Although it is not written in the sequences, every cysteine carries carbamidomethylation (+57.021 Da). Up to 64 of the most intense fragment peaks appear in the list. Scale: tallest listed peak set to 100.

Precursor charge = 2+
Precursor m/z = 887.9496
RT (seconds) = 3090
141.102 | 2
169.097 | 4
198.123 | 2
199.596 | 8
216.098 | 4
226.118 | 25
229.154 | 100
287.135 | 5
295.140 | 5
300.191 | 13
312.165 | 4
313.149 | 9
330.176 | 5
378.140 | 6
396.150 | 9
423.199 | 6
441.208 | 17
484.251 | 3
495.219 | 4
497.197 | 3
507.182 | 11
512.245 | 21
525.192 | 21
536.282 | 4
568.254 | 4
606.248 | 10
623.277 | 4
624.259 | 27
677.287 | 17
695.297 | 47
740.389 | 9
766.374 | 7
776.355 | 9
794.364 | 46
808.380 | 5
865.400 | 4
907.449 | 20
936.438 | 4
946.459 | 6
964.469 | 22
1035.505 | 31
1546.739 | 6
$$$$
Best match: EEHEVAVLGAPQSQAPL (99%)
Molecular formula: C77H123N21O27; Monoisotopic mass: 1773.8897 Da; Mass error: -2.9 ppm; Share of listed intensity explained: 91%; Measured neutral mass: 1773.885 Da; Specificity: one end was not made by the enzyme; Residues whose order the peaks leave open: E1-H3, P11-Q14, P16-L17
Annotation:
229.154  y2
300.191  y3
740.389  y7
396.150  b3
525.192  b4
624.259  b5
695.297  b6
794.364  b7
907.449  b8
964.469  b9
1035.505  b10
1546.739  b15
378.140  b3-18
507.182  b4-18
606.248  b5-18
677.287  b6-18
776.355  b7-18
946.459  b9-18
497.197  a4
766.374  a7
141.102  AP-28 internal
169.097  AP internal
198.123  PQ-28 internal
216.098  QS internal
226.118  PQ internal
287.135  SQA internal
295.140  PQS-18 internal
313.149  PQS internal
441.208  PQSQ internal
495.219  EHEV internal
512.245  PQSQA internal

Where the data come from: Species: Bos taurus. Recorded for this sample: strain: TBL20 (BL20 infected with Theileria annulata Hissar); material: extracellular vesicles from culture supernatant; treatment: Theileria annulata infection; time: 12 hours conditioning; medium: RPMI with 20% EV-depleted fetal calf serum; extract: ultracentrifugation EV pellet, tryptic digest. Enzyme: trypsin. The instrument in this experiment was Q Exactive.